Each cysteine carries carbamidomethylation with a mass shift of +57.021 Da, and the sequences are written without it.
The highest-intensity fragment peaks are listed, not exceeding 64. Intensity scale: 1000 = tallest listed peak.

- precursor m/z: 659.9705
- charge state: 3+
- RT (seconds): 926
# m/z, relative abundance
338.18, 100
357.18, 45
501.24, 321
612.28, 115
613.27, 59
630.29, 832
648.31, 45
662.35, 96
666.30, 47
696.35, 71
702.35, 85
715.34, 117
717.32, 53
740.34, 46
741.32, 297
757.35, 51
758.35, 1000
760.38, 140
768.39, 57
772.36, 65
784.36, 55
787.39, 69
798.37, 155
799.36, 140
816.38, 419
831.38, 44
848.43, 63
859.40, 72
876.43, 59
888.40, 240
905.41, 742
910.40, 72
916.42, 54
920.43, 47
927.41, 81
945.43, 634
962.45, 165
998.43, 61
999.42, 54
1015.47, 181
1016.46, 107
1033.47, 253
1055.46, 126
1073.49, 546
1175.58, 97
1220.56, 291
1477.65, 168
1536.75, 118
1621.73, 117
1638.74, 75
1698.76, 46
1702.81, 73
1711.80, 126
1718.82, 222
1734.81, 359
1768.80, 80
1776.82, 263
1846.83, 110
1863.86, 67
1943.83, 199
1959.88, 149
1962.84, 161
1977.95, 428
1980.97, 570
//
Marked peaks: 338.18: y2, 357.18: b3, 501.24: y3, 612.28: y4-H2O, 613.27: y4-NH3, 630.29: y4, 666.30: b11-NH3(2+), 715.34: b6, 740.34: y5-H2O, 741.32: y5-NH3, 758.35: y5, 798.37: b7-H2O, 799.36: b7-NH3, 816.38: b7, 859.40: y13-NH3(2+), 905.41: y6, 927.41: b8-H2O, 945.43: b8, 1015.47: y7-H2O, 1016.46: y7-NH3, 1033.47: y7, 1073.49: b9, 1220.56: b10, 1477.65: b12, 1621.73: y12, 1734.81: y13, 1846.83: y14-NH3, 1863.86: y14
Suggested sequence: NELRDSTEQFQEYYR (very high, 99%)
Calculated monoisotopic mass: 1976.8864 Da | Bonds covered: 11 of 14 | Taxon: Mus musculus | Neutral mass: 1976.890 Da

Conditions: Source organism: Mus musculus. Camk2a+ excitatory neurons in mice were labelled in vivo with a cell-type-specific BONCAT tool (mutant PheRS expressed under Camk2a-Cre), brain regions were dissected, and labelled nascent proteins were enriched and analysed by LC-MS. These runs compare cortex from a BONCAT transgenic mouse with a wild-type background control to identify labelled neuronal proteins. The sample: extract: BONCAT-labelled protein enrichment (DBCO beads). The proteins had been digested by trypsin. The experiment used timsTOF Pro as its mass spectrometer.